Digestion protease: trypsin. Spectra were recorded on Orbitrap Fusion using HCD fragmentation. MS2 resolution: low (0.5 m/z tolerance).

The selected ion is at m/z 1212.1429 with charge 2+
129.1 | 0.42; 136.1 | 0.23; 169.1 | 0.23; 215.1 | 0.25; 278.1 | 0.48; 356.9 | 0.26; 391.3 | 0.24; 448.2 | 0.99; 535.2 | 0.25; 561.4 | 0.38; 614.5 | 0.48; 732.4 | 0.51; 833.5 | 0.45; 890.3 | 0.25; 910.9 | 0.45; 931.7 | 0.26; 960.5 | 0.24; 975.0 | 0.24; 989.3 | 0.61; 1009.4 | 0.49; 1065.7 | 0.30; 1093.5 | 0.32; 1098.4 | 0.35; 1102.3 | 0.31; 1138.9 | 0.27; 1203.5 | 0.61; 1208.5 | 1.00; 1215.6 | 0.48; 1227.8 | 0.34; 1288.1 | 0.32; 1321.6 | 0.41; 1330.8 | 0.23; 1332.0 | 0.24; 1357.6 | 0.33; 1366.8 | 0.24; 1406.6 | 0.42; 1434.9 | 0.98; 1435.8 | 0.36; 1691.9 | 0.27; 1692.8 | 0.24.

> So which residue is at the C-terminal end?
K = lysine.

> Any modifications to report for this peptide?
Nope.

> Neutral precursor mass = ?
2422.271 Da. Working: subtract the proton mass 1.00728 from the m/z, then multiply by 2.

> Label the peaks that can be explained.
129.1 [y1-H2O], 278.1 [y2], 391.3 [y3], 448.2 [y4], 535.2 [b4], 561.4 [y5], 732.4 [y7], 833.5 [b7], 1093.5 [b9], 1138.9 [b20++], 1203.5 [parent-H2O++], 1208.5 [b10], 1215.6 [y11], 1321.6 [b11], 1330.8 [y12], 1434.9 [b12], 1435.8 [b12 M+1], 1691.9 [b14], 1692.8 [b14 M+1]

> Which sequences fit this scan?
YTNRGLQFLDLIQEGNIGLMK (confident, 99%)

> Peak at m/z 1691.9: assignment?
m/z 1691.9 is b14: the first 14 residues (YTNRGLQFLDLIQE), charge 1+.

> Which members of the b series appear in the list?
b4, b7, b9, b10, b11, b12, b14 and b20.

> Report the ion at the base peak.
Identity of m/z 1208.5: b10 - the first 10 residues (YTNRGLQFLD), charge 1+.

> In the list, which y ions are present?
y2, y3, y4, y5, y7, y11 and y12.